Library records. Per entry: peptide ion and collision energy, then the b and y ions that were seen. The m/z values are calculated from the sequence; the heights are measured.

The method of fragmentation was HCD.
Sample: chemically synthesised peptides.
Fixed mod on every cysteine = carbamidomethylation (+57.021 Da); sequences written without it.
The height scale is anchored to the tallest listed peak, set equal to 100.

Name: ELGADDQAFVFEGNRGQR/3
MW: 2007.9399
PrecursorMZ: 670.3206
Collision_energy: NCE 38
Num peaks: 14
175.119 100 y1
243.134 18 b2
344.186 25 y6(2+)
360.199 19 y3
482.241 25 y8(2+)
531.776 23 y9(2+)
605.310 57 y10(2+)
640.828 52 y11(2+)
687.365 21 y6
704.858 85 y12(2+)
762.371 61 y13(2+)
819.885 53 y14(2+)
883.914 69 y16(2+)
963.476 42 y8

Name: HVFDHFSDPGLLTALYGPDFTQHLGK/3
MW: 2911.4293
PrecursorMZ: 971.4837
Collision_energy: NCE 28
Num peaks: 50
147.113 2 y1
204.134 14 y2
237.135 20 b2
317.218 10 y3
384.203 3 b3
454.277 16 y4
493.212 7 b8(2+)
499.230 7 b4
521.769 22 y9(2+)
541.738 2 b9(2+)
550.280 22 y10(2+)
570.249 33 b10(2+)
582.336 5 y5
626.791 78 b11(2+)
631.812 22 y11(2+)
636.289 5 b5
683.333 67 b12(2+)
688.354 9 y12(2+)
723.872 5 y13(2+)
733.857 50 b13(2+)
769.375 69 b14(2+)
774.396 5 y14(2+)
783.357 9 b6
825.917 45 b15(2+)
830.452 12 y7
830.938 3 y15(2+)
870.389 4 b7
907.449 14 b16(2+)
935.960 11 b17(2+)
945.479 4 y8
964.517 11 y18(2+)
985.416 41 b8
1042.532 54 y9
1099.553 100 y10
1139.490 5 b10
1207.611 4 y22(2+)
1252.575 15 b11
1262.616 69 y11
1298.616 4 b23(2+)
1338.658 6 y24(2+)
1355.158 3 b24(2+)
1365.659 8 b12
1375.700 22 y12
1446.738 14 y13
1537.743 4 b14
1547.785 10 y14
1650.828 5 b15
1660.869 2 y15
1813.891 3 b16
1870.912 2 b17

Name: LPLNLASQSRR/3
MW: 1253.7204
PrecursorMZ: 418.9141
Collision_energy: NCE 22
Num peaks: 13
175.119 1 y1
211.144 9 b2
317.175 1 y5(2+)
324.228 1 b3
352.694 4 y6(2+)
409.236 5 y7(2+)
418.252 4 y3
438.271 1 b4
466.257 25 y8(2+)
522.799 65 y9(2+)
540.812 1 b10(2+)
551.355 1 b5
571.325 100 y10(2+)

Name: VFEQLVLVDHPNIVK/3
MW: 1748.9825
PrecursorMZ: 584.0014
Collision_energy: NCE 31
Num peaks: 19
147.113 63 y1
246.181 25 y2
247.144 85 b2
376.187 20 b3
461.261 24 y8(2+)
517.803 51 y9(2+)
567.338 58 y10(2+)
570.361 50 y5
617.329 22 b5
623.880 50 y11(2+)
687.909 46 y12(2+)
707.420 42 y6
752.430 100 y13(2+)
822.447 63 y7
825.964 62 y14(2+)
921.515 73 y8
1034.599 90 y9
1133.668 43 y10
1246.752 19 y11

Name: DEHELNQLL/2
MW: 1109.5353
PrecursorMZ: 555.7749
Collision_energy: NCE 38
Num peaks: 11
132.102 24 y1
245.077 2 b2
245.186 13 y2
312.635 1 b5(2+)
369.656 22 b6(2+)
382.136 49 b3
433.686 8 b7(2+)
511.178 100 b4
624.262 67 b5
738.305 58 b6
866.364 39 b7

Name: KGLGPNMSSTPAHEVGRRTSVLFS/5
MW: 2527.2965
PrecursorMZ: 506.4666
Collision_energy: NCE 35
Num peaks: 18
106.050 48 y1
253.118 10 y2
299.208 8 b3
356.229 29 b4
453.282 8 b5
463.253 5 y12(3+)
519.283 33 y14(3+)
552.965 5 y15(3+)
567.325 41 b6
625.846 7 y11(2+)
653.350 6 y6
694.376 26 y12(2+)
698.365 8 b7
729.894 9 y13(2+)
778.421 100 y14(2+)
828.944 10 y15(2+)
872.460 14 y16(2+)
915.977 15 y17(2+)

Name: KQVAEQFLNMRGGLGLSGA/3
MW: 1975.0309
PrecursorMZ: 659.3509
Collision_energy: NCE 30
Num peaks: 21
147.076 51 y2
234.108 34 y3
356.229 9 b3
427.266 5 b4
556.309 11 b5
631.341 8 y8
646.843 8 y13(2+)
673.356 7 b11(2+)
684.367 13 b6
710.872 5 y14(2+)
730.377 15 b13(2+)
775.393 7 y15(2+)
786.919 19 b14(2+)
810.912 100 y16(2+)
815.430 84 b15(2+)
831.436 23 b7
871.972 57 b16(2+)
915.488 34 b17(2+)
943.999 8 b18(2+)
944.520 10 b8
1032.526 8 y11